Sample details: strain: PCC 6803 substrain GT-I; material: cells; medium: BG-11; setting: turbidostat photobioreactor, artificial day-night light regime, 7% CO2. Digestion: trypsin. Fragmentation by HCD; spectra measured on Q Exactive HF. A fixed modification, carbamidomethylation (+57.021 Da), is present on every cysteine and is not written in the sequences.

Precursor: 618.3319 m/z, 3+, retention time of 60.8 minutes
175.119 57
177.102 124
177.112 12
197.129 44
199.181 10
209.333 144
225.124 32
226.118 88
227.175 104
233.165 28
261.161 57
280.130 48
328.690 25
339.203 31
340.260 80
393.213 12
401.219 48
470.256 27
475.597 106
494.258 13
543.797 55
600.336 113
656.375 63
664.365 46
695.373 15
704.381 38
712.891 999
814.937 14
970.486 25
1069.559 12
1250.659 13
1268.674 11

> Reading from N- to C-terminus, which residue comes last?
That is arginine (R).

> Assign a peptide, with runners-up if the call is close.
  [Gln->pyro-Glu]-QLGFPQIVWQNEVRR - very high

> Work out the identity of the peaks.
175.119,y1
197.129,a2
225.124,b2
226.118,int. PQ
339.203,int. PQI
401.219,y6++
494.258,y7++
543.797,y8++
600.336,y9++
664.365,y10++
704.381,y11-NH3++
712.891,y11++
814.937,y13++
970.486,y7-NH3
1069.559,y8-NH3

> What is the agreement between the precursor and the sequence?
The calculated m/z equals 618.3321; accordingly, the error equals -0.3 ppm.